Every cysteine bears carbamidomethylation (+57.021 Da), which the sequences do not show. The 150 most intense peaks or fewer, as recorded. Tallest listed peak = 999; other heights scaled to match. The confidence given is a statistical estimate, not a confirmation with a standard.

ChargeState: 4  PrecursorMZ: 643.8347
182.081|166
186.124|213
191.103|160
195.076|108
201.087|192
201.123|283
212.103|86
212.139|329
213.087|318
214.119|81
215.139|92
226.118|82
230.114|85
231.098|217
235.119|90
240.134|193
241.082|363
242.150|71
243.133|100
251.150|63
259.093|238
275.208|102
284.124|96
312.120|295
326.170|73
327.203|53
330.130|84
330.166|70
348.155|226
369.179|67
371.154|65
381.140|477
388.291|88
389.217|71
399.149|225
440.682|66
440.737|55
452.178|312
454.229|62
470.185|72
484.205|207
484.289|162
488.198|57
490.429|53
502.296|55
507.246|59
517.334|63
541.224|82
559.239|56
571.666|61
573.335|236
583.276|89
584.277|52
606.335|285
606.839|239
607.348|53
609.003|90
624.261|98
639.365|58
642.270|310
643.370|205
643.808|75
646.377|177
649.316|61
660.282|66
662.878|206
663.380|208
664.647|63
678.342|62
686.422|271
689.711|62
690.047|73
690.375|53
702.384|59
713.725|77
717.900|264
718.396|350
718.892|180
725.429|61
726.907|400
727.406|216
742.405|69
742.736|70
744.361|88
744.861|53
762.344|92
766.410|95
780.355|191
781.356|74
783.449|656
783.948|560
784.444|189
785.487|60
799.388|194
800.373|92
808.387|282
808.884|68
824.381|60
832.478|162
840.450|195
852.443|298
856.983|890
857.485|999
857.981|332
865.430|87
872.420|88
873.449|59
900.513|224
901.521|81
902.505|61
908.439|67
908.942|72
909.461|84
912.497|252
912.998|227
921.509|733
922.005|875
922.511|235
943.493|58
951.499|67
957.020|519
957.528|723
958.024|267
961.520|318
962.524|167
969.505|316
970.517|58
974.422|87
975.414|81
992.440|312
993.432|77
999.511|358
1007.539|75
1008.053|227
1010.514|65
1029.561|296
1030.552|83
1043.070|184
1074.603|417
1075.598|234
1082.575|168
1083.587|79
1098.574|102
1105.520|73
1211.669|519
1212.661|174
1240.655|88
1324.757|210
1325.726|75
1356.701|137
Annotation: 201.087: int EA, 212.103: int ASA-H2O, 215.139: int LE-CO, 230.114: int ASA, 231.098: a(2), 241.082: b(2)-H2O, 242.150: int LQ, 243.133: int LE, 251.150: int LH, 259.093: b(2), 275.208: y(2), 312.120: b(3)-H2O, 330.130: b(3), 330.166: int LES, 348.155: int AEF, 388.291: y(3), 389.217: int FLQ, 399.149: b(4)-H2O, 470.185: b(5)-H2O, 488.198: b(5), 517.334: y(4), 541.224: b(6)-H2O, 559.239: b(6), 606.335: y(10)^2+, 606.839: y(10)^2+ isotope, 646.377: y(5), 660.282: b(7), 662.878: y(11)^2+, 663.380: y(11)^2+ isotope, 717.900: y(12)-H2O^2+, 718.396: y(12)-NH3^2+, 718.892: y(12)-NH3^2+ isotope, 726.907: y(12)^2+, 727.406: y(12)^2+ isotope, 783.449: y(13)^2+, 783.948: y(13)^2+ isotope, 784.444: y(13)^2+ 2nd isotope, 832.478: y(7), 856.983: y(14)^2+, 857.485: y(14)^2+ isotope, 857.981: y(14)^2+ 2nd isotope, 912.497: y(15)-H2O^2+, 912.998: y(15)-H2O^2+ isotope, 921.509: y(15)^2+, 922.005: y(15)^2+ isotope, 922.511: y(15)^2+ 2nd isotope, 957.020: y(16)^2+, 957.528: y(16)^2+ isotope, 958.024: y(16)^2+ 2nd isotope, 961.520: y(8), 962.524: y(8) isotope, 1007.539: y(17)^2+, 1043.070: y(18)^2+, 1074.603: y(9), 1075.598: y(9) isotope, 1211.669: y(10), 1324.757: y(11)
Matches:
1) EEASAATAEFLQLHLESVEELKK: confident
Modifications: none
Formula: C113H182N28O40
Calculated monoisotopic mass: 2571.3068 Da
Bond coverage: 18 of 22
Protein: Syntaxin-17 (STX17, P56962)
Location: 96-118
Neutral mass: 2571.310 Da
Stretches of unproven order: S4-A5, S17-V18

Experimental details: Organism of origin: Homo sapiens. The data were collected using HCD fragmentation.